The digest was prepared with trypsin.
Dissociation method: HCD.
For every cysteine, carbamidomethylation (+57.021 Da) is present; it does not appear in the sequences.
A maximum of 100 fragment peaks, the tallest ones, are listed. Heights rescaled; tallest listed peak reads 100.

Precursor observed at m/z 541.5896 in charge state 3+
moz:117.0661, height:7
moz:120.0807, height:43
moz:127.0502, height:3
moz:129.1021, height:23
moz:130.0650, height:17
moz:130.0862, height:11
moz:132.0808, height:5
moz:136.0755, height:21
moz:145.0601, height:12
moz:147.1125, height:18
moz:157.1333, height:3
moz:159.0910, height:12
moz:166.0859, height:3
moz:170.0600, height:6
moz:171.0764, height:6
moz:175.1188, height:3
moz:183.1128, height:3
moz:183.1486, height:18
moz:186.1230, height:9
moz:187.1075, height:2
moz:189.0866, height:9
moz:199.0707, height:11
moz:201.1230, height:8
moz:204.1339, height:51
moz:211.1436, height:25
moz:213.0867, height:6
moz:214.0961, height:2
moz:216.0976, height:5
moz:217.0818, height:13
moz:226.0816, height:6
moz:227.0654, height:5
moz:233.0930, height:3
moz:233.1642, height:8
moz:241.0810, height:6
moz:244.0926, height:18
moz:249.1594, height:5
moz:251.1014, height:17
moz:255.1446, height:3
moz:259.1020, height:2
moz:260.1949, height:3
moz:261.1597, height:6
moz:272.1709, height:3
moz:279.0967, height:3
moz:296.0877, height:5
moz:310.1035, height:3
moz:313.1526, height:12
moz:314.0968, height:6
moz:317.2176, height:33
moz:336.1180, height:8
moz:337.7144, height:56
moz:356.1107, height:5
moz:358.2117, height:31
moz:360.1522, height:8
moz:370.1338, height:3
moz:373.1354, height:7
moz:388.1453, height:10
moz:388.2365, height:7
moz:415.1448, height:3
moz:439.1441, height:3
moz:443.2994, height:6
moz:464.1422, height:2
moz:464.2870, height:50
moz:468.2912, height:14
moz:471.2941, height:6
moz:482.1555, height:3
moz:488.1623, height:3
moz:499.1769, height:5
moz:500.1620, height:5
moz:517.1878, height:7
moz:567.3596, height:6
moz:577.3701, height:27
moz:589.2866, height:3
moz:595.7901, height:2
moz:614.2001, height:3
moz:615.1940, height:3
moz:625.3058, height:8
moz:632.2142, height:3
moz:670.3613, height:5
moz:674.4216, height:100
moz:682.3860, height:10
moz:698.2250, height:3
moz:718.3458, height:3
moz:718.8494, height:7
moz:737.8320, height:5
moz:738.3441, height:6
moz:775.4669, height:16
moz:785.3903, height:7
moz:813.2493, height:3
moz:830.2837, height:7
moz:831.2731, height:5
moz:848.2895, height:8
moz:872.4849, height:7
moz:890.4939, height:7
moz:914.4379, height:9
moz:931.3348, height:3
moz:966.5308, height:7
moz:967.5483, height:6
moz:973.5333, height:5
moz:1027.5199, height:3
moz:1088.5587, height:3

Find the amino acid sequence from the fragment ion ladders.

Converting the precursor at m/z 541.5896 (3+) to neutral mass gives 1621.747 Da.

y fragments, read from the C-terminus, starting with one water and one proton (19.018):
y1 147.1125: +128.0947 = K
y2 204.1339: +57.0214 = G
y3 317.2176: +113.0837 = L/I
y4 464.2870: +147.0694 = F
y5 577.3701: +113.0831 = L/I
y6 674.4216: +97.0515 = P
y7 775.4669: +101.0453 = T
y8 890.4939: +115.0270 = D
Gap between the last y ion and the whole peptide (MH+): 732.26 = a gap of unknown composition

The b ladder begins at 1.007 (a proton) and is read from the N-terminus:
b2 145.0601: +144.0528 = perhaps G + S (order unknown)
b3 259.1020: +114.0419 = N
b4 388.1453: +129.0433 = E
b5 517.1878: +129.0425 = E
b6 632.2142: +115.0264 = D
b8 848.2895: +216.0753 = perhaps D + T, or E + S (order unknown)

Across the two ladders, b 632.2142 to the complement of y 890.4939: 101.05 = T

Together the steps give (144.0528 Da)NEEDTDTPLFLGK, with each open stretch written as its mass. Leu and Ile weigh the same, so both are written L.

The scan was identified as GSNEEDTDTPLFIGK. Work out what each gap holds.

- GS: calculated 144.053, observed 144.0528
Peptide mass: 1621.747 Da (calculated).

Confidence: 0.99
Identified fragments: y1 = 147.1125, y2 = 204.1339, y3 = 317.2176, y4 = 464.2870, y5 = 577.3701, y6 = 674.4216, y6++ = 337.7144, y7 = 775.4669, y7++ = 388.2365, y8 = 890.4939, b2 = 145.0601, b3 = 259.1020, b4 = 388.1453, b5 = 517.1878, b6 = 632.2142, b8 = 848.2895, y1-H2O = 129.1021, y1-NH3 = 130.0862, y2-H2O = 186.1230, y2-NH3 = 187.1075, y8-H2O = 872.4849, y9-H2O = 973.5333, y10-H2O = 1088.5587, b2-H2O = 127.0502, b4-H2O = 370.1338, b5-H2O = 499.1769, b5-NH3 = 500.1620, b6-H2O = 614.2001, b6-NH3 = 615.1940, b8-H2O = 830.2837, a2 = 117.0661, a4 = 360.1522, internal PL-CO = 183.1486, internal DT-CO = 189.0866, internal DT-H2O = 199.0707, internal PL = 211.1436, internal NE-CO = 216.0976, internal DT = 217.0818, internal NE-H2O = 226.0816, internal LF-CO = 233.1642, internal NE = 244.0926, internal LF = 261.1597, internal PLF = 358.2117, internal NEE = 373.1354, internal PLFI = 471.2941, internal NEED = 488.1623, imm(F) = 120.0807